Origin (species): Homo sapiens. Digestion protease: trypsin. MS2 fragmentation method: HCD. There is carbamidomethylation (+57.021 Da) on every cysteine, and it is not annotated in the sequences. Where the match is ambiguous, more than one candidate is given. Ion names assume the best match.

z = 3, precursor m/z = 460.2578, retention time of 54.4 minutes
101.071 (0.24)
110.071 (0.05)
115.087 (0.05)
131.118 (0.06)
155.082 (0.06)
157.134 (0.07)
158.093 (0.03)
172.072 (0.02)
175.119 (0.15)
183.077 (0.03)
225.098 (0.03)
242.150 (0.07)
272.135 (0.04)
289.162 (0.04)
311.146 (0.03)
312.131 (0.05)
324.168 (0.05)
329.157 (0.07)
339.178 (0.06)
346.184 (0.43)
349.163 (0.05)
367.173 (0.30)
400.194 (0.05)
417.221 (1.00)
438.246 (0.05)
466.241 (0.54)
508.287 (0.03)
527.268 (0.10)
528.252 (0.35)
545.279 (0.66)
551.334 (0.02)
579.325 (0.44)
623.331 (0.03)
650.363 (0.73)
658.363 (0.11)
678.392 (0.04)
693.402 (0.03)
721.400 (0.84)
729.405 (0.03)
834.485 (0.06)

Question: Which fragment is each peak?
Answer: 175.119 (y1) | 289.162 (y2) | 346.184 (y3) | 417.221 (y4) | 545.279 (y5) | 658.363 (y6) | 729.405 (y7) | 367.173 (b3) | 466.241 (b4) | 579.325 (b5) | 650.363 (b6) | 721.400 (b7) | 834.485 (b8) | 158.093 (y1-NH3) | 272.135 (y2-NH3) | 329.157 (y3-NH3) | 400.194 (y4-NH3) | 528.252 (y5-NH3) | 349.163 (b3-H2O) | 508.287 (b10-H2O++) | 115.087 (a1) | 339.178 (a3) | 438.246 (a4) | 551.334 (a5) | 693.402 (a7) | 172.072 (int. GN) | 225.098 (int. SH) | 242.150 (int. LQ) | 324.168 (int. SHV) | 101.071 (Q immonium) | 110.071 (H immonium)

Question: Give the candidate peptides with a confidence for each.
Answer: (carb)-VSHVLAALQAGNR
Confidence in the match: 99%
Could also be: none